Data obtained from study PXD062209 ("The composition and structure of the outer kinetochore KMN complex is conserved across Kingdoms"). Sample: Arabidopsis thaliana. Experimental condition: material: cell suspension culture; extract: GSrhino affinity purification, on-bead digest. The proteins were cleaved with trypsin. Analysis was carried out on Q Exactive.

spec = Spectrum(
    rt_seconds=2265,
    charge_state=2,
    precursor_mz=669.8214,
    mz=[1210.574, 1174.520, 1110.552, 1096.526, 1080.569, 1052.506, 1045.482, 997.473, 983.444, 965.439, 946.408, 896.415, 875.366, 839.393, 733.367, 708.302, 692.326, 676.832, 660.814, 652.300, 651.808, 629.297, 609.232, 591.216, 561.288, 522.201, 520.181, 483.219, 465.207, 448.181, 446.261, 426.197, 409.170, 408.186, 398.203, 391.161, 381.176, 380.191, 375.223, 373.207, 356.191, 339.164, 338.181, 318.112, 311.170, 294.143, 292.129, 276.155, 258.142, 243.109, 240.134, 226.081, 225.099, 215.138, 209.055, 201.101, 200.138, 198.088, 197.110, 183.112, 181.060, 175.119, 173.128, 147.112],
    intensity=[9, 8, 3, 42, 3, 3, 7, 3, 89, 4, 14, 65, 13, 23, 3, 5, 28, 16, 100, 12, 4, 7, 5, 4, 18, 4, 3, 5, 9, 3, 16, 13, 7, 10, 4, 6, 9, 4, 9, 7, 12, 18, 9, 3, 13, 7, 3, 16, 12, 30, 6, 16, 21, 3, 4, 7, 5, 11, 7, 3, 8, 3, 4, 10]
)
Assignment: QNLSGFMDAVEK (near certain)
Explained intensity: 75%; Bonds covered: 11 of 11; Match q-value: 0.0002; Neutral mass: 1337.628 Da
Fragment assignments: y1 = 147.112, y2 = 276.155, y3 = 375.223, y4 = 446.261, y5 = 561.288, y6 = 692.326, y7 = 839.393, y8 = 896.415, y9 = 983.444, y10 = 1096.526, y11 = 1210.574, b2 = 243.109, b3 = 356.191, y2-H2O = 258.142, y9-H2O = 965.439, b2-H2O = 225.099, b2-NH3 = 226.081, b3-H2O = 338.181, b3-NH3 = 339.164, b4-NH3 = 426.197, b5-NH3 = 483.219, b6-H2O = 629.297, b8-H2O = 875.366, b9-H2O = 946.408, b10-H2O = 1045.482, b11-H2O = 1174.520, p-H2O++ = 660.814, int(SGF) = 292.129, int(MDA) = 318.112